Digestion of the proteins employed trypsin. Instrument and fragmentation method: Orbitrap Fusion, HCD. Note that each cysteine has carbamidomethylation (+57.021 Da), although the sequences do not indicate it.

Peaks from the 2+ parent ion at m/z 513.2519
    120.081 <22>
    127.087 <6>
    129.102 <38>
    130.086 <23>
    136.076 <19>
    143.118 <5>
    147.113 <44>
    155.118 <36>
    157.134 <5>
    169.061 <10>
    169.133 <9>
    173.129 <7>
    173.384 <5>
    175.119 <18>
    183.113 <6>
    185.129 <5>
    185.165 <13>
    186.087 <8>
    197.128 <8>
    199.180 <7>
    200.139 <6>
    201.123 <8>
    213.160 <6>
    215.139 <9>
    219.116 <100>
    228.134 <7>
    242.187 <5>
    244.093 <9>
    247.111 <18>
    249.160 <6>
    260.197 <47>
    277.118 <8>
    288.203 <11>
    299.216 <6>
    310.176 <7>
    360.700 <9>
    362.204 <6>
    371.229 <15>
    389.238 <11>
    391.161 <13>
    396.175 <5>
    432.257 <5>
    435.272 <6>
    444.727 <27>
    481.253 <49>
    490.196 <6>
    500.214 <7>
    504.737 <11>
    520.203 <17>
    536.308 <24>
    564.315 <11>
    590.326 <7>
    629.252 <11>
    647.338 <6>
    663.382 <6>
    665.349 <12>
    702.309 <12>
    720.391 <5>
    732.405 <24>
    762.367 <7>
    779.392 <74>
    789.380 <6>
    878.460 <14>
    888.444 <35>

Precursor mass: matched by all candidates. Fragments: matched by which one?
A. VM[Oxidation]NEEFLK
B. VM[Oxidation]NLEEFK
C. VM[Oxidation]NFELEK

Best fit: A
Matched b and y fragment ions: 7 for A, 4 for B and 5 for C.

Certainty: 0.90
Other possibilities: VM[Oxidation]NEFELK (0.05)
Explained peaks (first sequence): y1 147.113, y2 260.197, y4 536.308, y5 665.349, y6 779.392, b2 247.111, b4 490.196, y1-H2O 129.102, y1-NH3 130.086, y2-H2O 242.187, y5-H2O 647.338, y6-NH3 762.367, b2-CH4SO 183.113, b6-CH4SO 702.309, a2 219.116, p-CH4SO++ 481.253, p-NH3++ 504.737, int(NE) 244.093, int(EF) 277.118, int(NEEF) 520.203, imm(F) 120.081